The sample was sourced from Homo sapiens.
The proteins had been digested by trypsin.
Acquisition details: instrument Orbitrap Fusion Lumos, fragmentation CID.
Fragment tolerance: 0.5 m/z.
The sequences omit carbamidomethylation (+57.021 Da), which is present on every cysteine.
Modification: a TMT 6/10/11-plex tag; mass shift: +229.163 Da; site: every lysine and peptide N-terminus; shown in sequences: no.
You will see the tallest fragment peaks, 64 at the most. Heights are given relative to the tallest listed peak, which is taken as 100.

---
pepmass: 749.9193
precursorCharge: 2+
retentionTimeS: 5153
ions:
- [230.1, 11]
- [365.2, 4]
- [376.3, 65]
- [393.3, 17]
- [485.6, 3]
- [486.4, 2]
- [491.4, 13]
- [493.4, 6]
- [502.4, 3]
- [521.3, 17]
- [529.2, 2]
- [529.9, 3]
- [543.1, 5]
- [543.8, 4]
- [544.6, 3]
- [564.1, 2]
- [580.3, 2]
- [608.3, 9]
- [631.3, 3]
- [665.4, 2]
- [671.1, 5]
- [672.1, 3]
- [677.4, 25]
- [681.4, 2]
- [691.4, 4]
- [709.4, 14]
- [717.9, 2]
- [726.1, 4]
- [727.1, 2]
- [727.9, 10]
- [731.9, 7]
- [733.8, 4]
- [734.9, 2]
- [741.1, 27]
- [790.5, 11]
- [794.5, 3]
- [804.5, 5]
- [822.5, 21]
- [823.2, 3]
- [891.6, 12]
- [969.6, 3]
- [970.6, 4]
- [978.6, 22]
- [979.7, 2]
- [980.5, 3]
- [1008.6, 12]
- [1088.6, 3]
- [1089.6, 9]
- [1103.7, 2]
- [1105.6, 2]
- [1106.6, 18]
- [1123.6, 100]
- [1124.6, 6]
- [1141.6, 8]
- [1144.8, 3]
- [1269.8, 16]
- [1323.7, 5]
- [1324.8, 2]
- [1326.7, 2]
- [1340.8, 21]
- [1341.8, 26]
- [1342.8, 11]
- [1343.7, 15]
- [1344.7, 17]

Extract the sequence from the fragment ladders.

A neutral mass of 1497.824 Da follows from the precursor at m/z 749.9193 with charge 2+.

The y series goes from the C-terminus, and its starting value is water plus a proton (19.018):
y1 376.3: +357.3 = K(+229.16)
y2 491.4: +115.1 = D
y3 677.4: +186.0 = W
y4 790.5: +113.1 = L/I
y5 891.6: +101.1 = T
y6 978.6: +87.0 = S
y7 1106.6: +128.0 = Q
From the last y ion up to MH+: 392.2 = Y with the terminal +229.16

b series, read from the N-terminus, beginning at a proton (1.007):
b1 393.3: +392.3 = Y with the terminal +229.16
b2 521.3: +128.0 = Q
b3 608.3: +87.0 = S
b4 709.4: +101.1 = T
b5 822.5: +113.1 = L/I
b6 1008.6: +186.1 = W
b7 1123.6: +115.0 = D
Going from the last b ion to the whole peptide (MH+ minus water): 357.2 = K(+229.16)

Answer: the peptide is YQSTLWDK, with calculated mass 1497.823 Da. The ladders do not distinguish L from I.

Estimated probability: 99%
Assignments: 1123.6 b7, 376.3 y1, 741.1 parent-H2O++, 677.4 y3, 978.6 y6, 822.5 b5, 1106.6 y7, 521.3 b2, 393.3 b1, 709.4 b4, 491.4 y2, 891.6 y5, 1008.6 b6, 790.5 y4, 608.3 b3, 1089.6 y7-NH3, 493.4 a2, 1124.6 b7 M+1, 804.5 b5-H2O, 691.4 b4-H2O, 365.2 a1, 1088.6 y7-H2O, 980.5 a6, 794.5 a5, 681.4 a4, 979.7 y6 M+1, 1105.6 b7-H2O, 580.3 a3